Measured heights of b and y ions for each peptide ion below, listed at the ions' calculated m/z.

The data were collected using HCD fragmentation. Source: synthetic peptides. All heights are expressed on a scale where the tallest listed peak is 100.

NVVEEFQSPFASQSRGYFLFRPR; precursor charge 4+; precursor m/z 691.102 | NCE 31
175.119 4.70 (y1), 214.119 86.47 (b2), 272.172 3.76 (y2), 313.187 31.81 (b3), 442.230 8.28 (b4)
571.272 4.49 (b5), 577.974 1.95 (y14^3), 610.325 37.35 (y15^3), 639.336 44.12 (y16^3), 682.022 34.57 (y17^3)
713.889 2.32 (y11^2), 718.341 3.79 (b6), 731.045 54.39 (y18^3), 757.405 6.91 (y12^2), 774.059 42.55 (y19^3)
792.923 6.23 (y13^2), 817.073 83.35 (y20^3), 850.096 100.00 (y21^3), 866.458 3.56 (y14^2), 914.984 63.18 (y15^2)
958.500 46.78 (y16^2), 1022.529 16.59 (y17^2), 1096.063 10.59 (y18^2), 1160.585 5.85 (y19^2)

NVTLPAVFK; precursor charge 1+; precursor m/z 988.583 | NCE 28
147.113 1.14 (y1), 214.119 11.68 (b2), 294.181 7.25 (y2), 315.166 11.54 (b3), 393.250 5.74 (y3)
428.250 8.13 (b4), 464.287 4.38 (y4), 525.303 1.81 (b5), 561.340 100.00 (y5), 596.340 5.96 (b6)
674.424 10.31 (y6), 695.409 11.95 (b7), 775.471 12.62 (y7), 842.477 6.60 (b8)

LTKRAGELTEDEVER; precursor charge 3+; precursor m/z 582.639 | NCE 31
175.119 22.22 (y1), 215.139 27.17 (b2), 250.171 1.74 (b4^2), 285.690 1.05 (b5^2), 304.162 18.43 (y2)
314.200 3.27 (b6^2), 324.153 1.93 (y5^2), 378.722 21.75 (b7^2), 388.675 1.79 (y6^2), 403.230 32.01 (y3)
435.264 38.38 (b8^2), 439.199 12.28 (y7^2), 485.788 28.12 (b9^2), 495.741 2.14 (y8^2), 499.335 3.43 (b4)
532.273 41.97 (y4), 550.309 21.06 (b10^2), 570.372 2.09 (b5), 607.822 21.36 (b11^2), 627.394 4.50 (b6)
647.299 100.00 (y5), 672.344 7.23 (b12^2), 702.342 9.90 (y12^2), 721.878 1.88 (b13^2), 756.436 51.37 (b7)
766.389 64.70 (y13^2), 776.342 82.37 (y6), 816.913 69.53 (y14^2), 869.520 21.90 (b8), 877.390 60.40 (y7)
970.568 7.30 (b9), 990.474 6.61 (y8), 1099.611 1.82 (b10), 1119.516 1.02 (y9), 1176.538 1.01 (y10)
1247.575 1.19 (y11)

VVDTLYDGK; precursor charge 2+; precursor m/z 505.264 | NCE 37
147.113 19.92 (y1), 199.144 40.19 (b2), 204.134 100.00 (y2), 314.171 6.88 (b3), 319.161 98.39 (y3)
482.225 90.43 (y4), 595.309 30.13 (y5), 696.356 35.84 (y6), 811.383 70.90 (y7), 910.452 20.14 (y8)

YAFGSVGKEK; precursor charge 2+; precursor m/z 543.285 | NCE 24
147.113 6.32 (y1), 235.108 67.72 (b2), 276.155 4.27 (y2), 324.190 0.49 (y6^2), 352.701 1.30 (y7^2)
382.176 9.55 (b3), 404.250 1.39 (y3), 426.235 100.00 (y8^2), 439.198 3.02 (b4), 461.272 11.62 (y4)
461.753 30.18 (y9^2), 560.340 8.18 (y5), 625.298 1.33 (b6), 647.372 10.31 (y6), 682.320 0.38 (b7)
704.394 42.21 (y7), 810.414 1.40 (b8), 851.462 67.19 (y8), 922.499 11.93 (y9), 939.457 4.92 (b9)